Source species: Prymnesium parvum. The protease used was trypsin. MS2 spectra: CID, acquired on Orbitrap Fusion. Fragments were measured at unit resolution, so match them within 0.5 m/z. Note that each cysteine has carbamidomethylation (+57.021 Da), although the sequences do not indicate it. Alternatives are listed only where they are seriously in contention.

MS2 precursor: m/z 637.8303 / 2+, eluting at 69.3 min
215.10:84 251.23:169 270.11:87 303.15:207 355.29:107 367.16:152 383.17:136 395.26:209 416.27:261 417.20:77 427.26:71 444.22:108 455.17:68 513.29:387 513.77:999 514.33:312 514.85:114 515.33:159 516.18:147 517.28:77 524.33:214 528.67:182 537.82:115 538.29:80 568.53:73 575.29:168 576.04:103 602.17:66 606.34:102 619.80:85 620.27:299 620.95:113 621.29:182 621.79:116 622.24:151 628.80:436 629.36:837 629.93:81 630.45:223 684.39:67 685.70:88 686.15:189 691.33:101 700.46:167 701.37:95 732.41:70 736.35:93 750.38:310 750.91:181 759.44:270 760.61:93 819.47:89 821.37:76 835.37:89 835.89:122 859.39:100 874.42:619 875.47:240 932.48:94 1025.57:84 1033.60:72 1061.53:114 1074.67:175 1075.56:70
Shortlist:
1. LSSIDEDVLQR - 0.99
Modifications: none; Molecular formula: C53H91N15O21; Calculated monoisotopic mass: 1273.6514 Da; Explained intensity: 28%; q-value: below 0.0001; Precursor neutral mass: 1273.646 Da; Residues whose order the peaks leave open: L1-S2, S3-I4, E6-D7, Q10-R11
Assignments:
303.15,y2+
416.27,y3+
515.33,y4+
759.44,y6+
874.42,y7+
1074.67,y9+
537.82,y9++
859.39,b8+
270.11,b3-H2O+
383.17,b4-H2O+
732.41,a7+
628.80,precursor-H2O++
417.20,y3+ iso1
760.61,y6+ iso1
875.47,y7+ iso1
1075.56,y9+ iso1